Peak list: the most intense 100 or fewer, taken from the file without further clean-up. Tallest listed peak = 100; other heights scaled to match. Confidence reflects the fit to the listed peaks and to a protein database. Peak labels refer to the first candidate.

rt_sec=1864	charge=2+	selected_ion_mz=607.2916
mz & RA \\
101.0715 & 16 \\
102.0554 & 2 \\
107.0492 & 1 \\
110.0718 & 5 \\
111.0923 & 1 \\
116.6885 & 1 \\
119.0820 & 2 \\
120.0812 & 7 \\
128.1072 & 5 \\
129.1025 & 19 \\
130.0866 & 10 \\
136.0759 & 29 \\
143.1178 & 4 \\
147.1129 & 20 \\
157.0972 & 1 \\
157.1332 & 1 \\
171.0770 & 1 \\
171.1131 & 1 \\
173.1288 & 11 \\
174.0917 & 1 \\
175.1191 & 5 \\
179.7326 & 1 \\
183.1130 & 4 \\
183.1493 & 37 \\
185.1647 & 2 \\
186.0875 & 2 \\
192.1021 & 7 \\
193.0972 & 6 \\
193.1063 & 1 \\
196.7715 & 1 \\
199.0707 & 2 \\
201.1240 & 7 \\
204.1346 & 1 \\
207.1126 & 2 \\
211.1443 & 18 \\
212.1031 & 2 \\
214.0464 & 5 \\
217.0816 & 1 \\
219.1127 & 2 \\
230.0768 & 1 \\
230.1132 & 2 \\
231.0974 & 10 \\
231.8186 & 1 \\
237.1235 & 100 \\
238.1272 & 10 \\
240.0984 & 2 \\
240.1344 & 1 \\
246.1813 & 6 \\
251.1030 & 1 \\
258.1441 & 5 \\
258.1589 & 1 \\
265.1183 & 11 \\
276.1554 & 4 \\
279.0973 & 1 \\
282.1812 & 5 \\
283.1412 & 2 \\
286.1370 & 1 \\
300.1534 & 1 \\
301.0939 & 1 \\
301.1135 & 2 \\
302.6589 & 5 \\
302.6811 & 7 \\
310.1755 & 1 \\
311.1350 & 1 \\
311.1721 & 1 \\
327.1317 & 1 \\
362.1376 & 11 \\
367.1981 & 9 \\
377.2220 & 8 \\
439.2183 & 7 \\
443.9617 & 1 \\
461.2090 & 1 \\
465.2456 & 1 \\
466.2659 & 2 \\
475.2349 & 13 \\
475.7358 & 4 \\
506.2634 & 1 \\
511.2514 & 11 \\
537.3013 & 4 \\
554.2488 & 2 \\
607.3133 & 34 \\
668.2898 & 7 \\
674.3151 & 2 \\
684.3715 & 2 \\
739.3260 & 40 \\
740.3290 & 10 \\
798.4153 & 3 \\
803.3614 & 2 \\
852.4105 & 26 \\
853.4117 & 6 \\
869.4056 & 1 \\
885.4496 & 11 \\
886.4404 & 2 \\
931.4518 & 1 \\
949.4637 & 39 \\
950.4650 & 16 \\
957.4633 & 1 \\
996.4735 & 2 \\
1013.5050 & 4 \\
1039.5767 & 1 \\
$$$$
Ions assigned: none
Candidate: unidentified
Neutral mass: 1212.569 Da

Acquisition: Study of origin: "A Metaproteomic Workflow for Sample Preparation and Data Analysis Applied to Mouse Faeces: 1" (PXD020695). Sample details: organism: mouse gut metagenome; material: faeces. Digestion was done with trypsin. Instrument: Q Exactive HF, HCD.